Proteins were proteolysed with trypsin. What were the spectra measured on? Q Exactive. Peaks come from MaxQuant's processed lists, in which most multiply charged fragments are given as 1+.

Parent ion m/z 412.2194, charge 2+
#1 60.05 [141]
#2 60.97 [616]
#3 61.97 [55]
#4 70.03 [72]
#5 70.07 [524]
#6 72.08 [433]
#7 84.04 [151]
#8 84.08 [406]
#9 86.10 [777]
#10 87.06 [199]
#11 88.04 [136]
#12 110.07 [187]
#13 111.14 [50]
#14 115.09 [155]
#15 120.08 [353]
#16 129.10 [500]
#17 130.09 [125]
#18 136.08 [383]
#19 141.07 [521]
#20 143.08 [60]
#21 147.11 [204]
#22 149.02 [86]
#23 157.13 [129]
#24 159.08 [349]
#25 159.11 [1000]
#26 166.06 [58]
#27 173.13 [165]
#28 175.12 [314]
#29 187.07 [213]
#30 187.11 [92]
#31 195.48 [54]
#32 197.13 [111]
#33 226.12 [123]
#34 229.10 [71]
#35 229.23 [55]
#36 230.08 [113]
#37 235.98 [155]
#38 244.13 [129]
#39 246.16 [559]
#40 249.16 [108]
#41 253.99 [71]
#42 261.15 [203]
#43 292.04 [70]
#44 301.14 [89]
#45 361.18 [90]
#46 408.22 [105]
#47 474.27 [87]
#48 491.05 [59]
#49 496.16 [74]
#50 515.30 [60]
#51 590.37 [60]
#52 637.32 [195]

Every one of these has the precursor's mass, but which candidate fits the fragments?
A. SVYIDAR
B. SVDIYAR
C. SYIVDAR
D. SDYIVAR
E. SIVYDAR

A. The b and y ion matches total 6 for A, 4 for B, 3 for C, 2 for D and 3 for E.

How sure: near certain, 99%
Ions assigned: [(159.11, "a2"), (86.10, "imm. L/I"), (246.16, "y2"), (72.08, "imm. V"), (136.08, "imm. Y"), (175.12, "y1"), (637.32, "y5"), (60.05, "a1"), (88.04, "imm. D"), (187.11, "b2"), (361.18, "y3"), (474.27, "y4")]